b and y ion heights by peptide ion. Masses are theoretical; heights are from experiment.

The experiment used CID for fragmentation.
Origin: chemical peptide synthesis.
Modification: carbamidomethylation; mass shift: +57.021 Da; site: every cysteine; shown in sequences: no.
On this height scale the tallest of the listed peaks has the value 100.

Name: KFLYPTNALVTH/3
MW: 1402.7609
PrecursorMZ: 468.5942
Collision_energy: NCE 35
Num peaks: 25
156.077 16 y1
235.142 10 y4++
257.124 28 y2
270.661 8 y5++
276.171 4 b2
325.189 8 b5++
327.682 20 y6++
356.193 100 y3
375.713 38 b6++
389.255 24 b3
426.732 28 y8++
432.734 20 b7++
469.277 6 y4
508.264 26 y9++
524.795 38 b9++
540.314 32 y5
552.318 54 b4
564.806 24 y10++
574.329 8 b10++
624.853 8 b11++
638.340 6 y11++
654.357 42 y6
750.419 18 b6
864.461 8 b7
935.499 8 b8

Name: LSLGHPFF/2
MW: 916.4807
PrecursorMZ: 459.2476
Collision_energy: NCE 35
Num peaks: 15
166.086 10 y1
201.123 43 b2
313.155 1 y2
314.207 1 b3
359.190 14 y6++
371.229 1 b4
376.708 14 b7++
410.207 22 y3
508.288 21 b5
547.266 2 y4
604.288 36 y5
605.341 11 b6
717.372 100 y6
752.409 21 b7
804.404 35 y7

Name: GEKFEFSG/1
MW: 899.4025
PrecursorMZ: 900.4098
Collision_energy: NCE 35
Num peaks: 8
310.140 2 y3
315.166 4 b3
462.235 25 b4
586.251 4 y5
591.277 42 b5
714.346 23 y6
738.346 100 b6
825.378 58 b7

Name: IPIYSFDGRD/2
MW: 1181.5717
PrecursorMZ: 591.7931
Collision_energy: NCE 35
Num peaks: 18
211.144 7 b2
324.228 4 b3
347.167 11 y3
348.651 2 y6++
430.183 3 y7++
462.194 6 y4
486.725 12 y8++
487.292 11 b4
525.274 16 b9++
535.251 100 y9++
574.324 17 b5
609.263 8 y5
696.295 25 y6
721.392 2 b6
836.419 11 b7
859.358 47 y7
972.442 20 y8
1069.495 8 y9

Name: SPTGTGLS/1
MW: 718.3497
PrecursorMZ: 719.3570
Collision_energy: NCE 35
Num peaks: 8
343.161 3 b4
377.203 3 y4
434.225 15 y5
444.209 27 b5
501.230 21 b6
535.272 21 y6
614.314 100 b7
632.325 12 y7

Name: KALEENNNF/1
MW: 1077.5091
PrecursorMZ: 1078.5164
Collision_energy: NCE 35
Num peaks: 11
394.172 1 y3
442.266 13 b4
508.215 2 y4
571.309 31 b5
637.258 14 y5
685.352 34 b6
766.300 11 y6
799.394 34 b7
879.384 45 y7
913.437 100 b8
950.421 12 y8

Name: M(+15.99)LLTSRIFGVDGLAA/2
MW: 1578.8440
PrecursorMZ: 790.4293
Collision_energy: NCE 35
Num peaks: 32
261.127 2 b2
331.198 2 y4
374.211 2 b3
446.225 22 y5
475.258 2 b4
518.286 1 b9++
545.293 5 y6
553.304 2 y11++
562.291 1 b5
567.821 6 b10++
602.314 28 y7
603.828 12 y12++
625.334 6 b11++
653.845 53 b12++
660.370 18 y13++
710.387 70 b13++
716.912 3 y14++
718.392 8 b6
745.905 100 b14++
749.383 22 y8
831.476 24 b7
862.467 3 y9
978.544 52 b8
1018.568 4 y10
1035.566 9 b9
1105.600 3 y11
1134.634 89 b10
1206.648 5 y12
1249.661 13 b11
1306.682 4 b12
1319.732 5 y13
1419.766 2 b13

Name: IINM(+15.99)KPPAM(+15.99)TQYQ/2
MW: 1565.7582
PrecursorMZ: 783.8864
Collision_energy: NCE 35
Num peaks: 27
227.175 3 b2
310.140 8 y2
341.218 9 b3
405.731 1 b7++
438.198 1 y3
488.254 16 b4
514.767 3 b9++
539.246 13 y4
540.263 6 y9++
616.349 51 b5
629.320 15 b11++
670.802 95 y11++
686.281 14 y5
710.852 47 b12++
713.401 10 b6
727.344 41 y12++
757.319 9 y6
810.454 3 b7
854.371 4 y7
881.491 9 b8
951.424 100 y8
1028.527 18 b9
1079.519 19 y9
1129.574 5 b10
1226.554 8 y10
1257.633 16 b11
1340.597 6 y11

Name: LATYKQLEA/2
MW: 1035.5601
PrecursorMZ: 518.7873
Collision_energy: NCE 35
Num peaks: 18
185.128 11 b2
219.098 7 y2
286.176 6 b3
332.182 2 y3
409.742 3 b7++
426.727 24 y7++
449.239 3 b4
460.240 17 y4
462.245 2 y8++
474.263 100 b8++
577.334 2 b5
588.335 9 y5
705.393 5 b6
751.398 11 y6
818.477 27 b7
852.446 39 y7
923.483 2 y8
947.520 5 b8

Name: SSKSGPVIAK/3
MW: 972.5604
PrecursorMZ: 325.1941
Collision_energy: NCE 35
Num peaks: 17
147.113 41 y1
166.121 12 y3++
175.071 9 b2
218.150 19 y2
264.181 25 y5++
272.640 44 b6++
292.692 34 y6++
303.166 22 b3
331.234 47 y3
378.716 6 b8++
390.198 3 b4
400.255 97 y8++
414.235 100 b9++
430.302 69 y4
443.771 47 y9++
447.220 9 b5
643.341 6 b7

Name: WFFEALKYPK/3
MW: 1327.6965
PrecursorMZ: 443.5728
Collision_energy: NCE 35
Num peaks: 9
244.166 3 y2
334.155 8 b2
360.226 22 y6++
407.229 8 y3
424.747 5 y7++
498.282 54 y8++
535.324 5 y4
571.816 100 y9++
591.803 14 b9++

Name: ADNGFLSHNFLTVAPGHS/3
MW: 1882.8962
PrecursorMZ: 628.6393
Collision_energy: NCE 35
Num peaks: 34
243.109 4 y2
284.148 2 y6++
300.130 2 y3
301.114 1 b3
334.672 10 y7++
358.136 2 b4
391.214 5 y8++
397.183 66 y4
468.220 81 y5
478.715 1 b9++
505.204 3 b5
521.769 1 y10++
552.249 32 b10++
567.289 52 y6
590.299 6 y11++
608.791 60 b11++
618.288 4 b6
633.815 2 y12++
659.315 33 b12++
668.336 100 y7
690.357 14 y13++
705.320 1 b7
708.849 38 b13++
744.367 36 b14++
763.891 7 y14++
781.420 15 y8
792.894 6 b15++
842.379 3 b8
849.423 6 y16++
889.934 3 b17++
956.422 2 b9
1103.490 9 b10
1216.575 10 b11
1317.622 1 b12

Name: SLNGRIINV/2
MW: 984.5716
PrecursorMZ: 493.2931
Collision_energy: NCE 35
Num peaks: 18
201.123 17 b2
232.129 43 y2
264.648 2 b5++
315.166 2 b3
345.213 10 y3
372.188 2 b4
377.732 4 b7++
393.235 24 y7++
434.754 63 b8++
449.777 3 y8++
458.297 6 y4
528.289 6 b5
614.398 2 y5
641.373 14 b6
671.420 15 y6
754.457 100 b7
785.463 65 y7
868.500 8 b8

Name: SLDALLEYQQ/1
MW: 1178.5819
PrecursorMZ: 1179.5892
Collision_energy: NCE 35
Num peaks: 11
438.198 4 y3
500.271 10 b5
567.241 4 y4
613.356 11 b6
680.325 17 y5
742.398 61 b7
793.409 10 y6
864.446 8 y7
905.461 100 b8
979.473 10 y8
1033.520 95 b9